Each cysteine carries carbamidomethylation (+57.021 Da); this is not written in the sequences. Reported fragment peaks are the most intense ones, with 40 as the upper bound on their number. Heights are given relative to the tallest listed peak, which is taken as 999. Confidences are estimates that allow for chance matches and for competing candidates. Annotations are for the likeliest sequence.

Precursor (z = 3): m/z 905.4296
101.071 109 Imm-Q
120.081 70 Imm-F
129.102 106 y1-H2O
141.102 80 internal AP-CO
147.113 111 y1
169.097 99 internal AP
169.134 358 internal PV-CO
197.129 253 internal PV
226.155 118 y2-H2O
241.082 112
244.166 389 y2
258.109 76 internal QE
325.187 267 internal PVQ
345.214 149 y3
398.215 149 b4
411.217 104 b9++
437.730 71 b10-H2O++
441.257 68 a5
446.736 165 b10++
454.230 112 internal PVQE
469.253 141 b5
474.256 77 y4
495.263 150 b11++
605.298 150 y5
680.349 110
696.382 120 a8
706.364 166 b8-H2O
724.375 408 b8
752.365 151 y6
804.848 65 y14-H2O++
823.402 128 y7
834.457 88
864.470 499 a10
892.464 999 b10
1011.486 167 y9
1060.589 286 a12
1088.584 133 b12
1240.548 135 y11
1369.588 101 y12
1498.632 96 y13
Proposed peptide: SPGRAPGTPAPVQEENDSTAFMETPK
Confidence in the match: almost certain, 99%
Modifications: none; Mass error: +0.6 ppm; Cleavages seen: 18 of 25; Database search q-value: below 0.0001; From protein: Proliferation marker protein Ki-67 (Mki67, E9PVX6); Precursor neutral mass: 2713.267 Da

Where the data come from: Taxon: Mus musculus. Sample conditions: fraction: SAX fraction pH 11. Proteolysis: trypsin. Fragmentation type: HCD.